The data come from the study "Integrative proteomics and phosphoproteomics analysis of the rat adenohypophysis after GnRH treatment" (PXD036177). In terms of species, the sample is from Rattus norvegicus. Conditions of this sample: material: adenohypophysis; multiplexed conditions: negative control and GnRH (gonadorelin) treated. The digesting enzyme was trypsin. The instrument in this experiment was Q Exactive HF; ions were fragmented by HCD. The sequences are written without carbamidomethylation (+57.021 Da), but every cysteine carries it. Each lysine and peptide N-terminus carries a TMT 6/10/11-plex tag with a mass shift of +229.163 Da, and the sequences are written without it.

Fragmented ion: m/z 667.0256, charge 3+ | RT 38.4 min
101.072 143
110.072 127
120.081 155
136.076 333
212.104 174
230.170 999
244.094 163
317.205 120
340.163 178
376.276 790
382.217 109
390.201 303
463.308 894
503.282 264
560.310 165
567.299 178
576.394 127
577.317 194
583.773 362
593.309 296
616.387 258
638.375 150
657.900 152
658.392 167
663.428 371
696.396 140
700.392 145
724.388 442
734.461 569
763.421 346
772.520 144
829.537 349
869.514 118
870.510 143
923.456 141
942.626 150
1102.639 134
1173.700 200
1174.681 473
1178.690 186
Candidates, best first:
1. LTTAM(ox)CNEVASLSK, near certain, 99%
PTMs: oxidation on M5 | Chemical formula: C78[13C]8H149N19[15N]2O28S2 | Monoisotopic mass: 1998.0531 Da | Cleavages seen: 8 of 13 | Protein: Family with sequence similarity 114, member A1 (Fam114a1, A0A8I5ZXD6) | Position in protein: 507-520 | Taxon: Rattus norvegicus | Precursor neutral mass: 1998.055 Da
Ion assignments:
376.276 y1
463.308 y2
576.394 y3
663.428 y4
734.461 y5
616.387 b4
763.421 b5
923.456 b6
230.170 intact tag
Probable second peptide in the scan: CLGPLVSK (2+), giving b2 503.282, b3 560.310, y6 829.537, b6 869.514, y7 942.626